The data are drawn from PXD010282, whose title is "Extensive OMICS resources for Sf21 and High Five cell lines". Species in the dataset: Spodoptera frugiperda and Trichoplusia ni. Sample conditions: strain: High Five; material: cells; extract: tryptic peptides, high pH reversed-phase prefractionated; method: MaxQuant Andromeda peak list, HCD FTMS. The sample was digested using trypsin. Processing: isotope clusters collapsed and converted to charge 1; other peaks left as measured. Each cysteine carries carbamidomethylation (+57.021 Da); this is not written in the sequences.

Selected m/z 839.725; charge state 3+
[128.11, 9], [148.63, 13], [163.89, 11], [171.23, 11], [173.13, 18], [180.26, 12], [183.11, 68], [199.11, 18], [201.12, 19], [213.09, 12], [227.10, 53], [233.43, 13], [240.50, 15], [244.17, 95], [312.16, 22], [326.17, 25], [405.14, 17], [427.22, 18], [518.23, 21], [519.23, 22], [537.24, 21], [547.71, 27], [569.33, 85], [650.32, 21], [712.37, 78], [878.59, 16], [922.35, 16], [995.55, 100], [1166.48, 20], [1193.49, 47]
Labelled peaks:
| m/z | ion |
|---|---|
| 244.17 | y2 +PK |
| 569.33 | y5 +PEV |
| 995.55 | y9 |
| 201.12 | b2 +VT |
| 427.22 | b4 +EP |
| 183.11 | b2-H2O |
| 312.16 | b3-H2O |
| 173.13 | a2 |
| 199.11 | internal-PT |
| 227.10 | internal-EP |
| 326.17 | internal-EVP |
Match: VTEPEENEDHENVPTEVPEVPK
Assignment confidence: 60%
Other candidates: other 40%
Precursor neutral mass: 2516.153 Da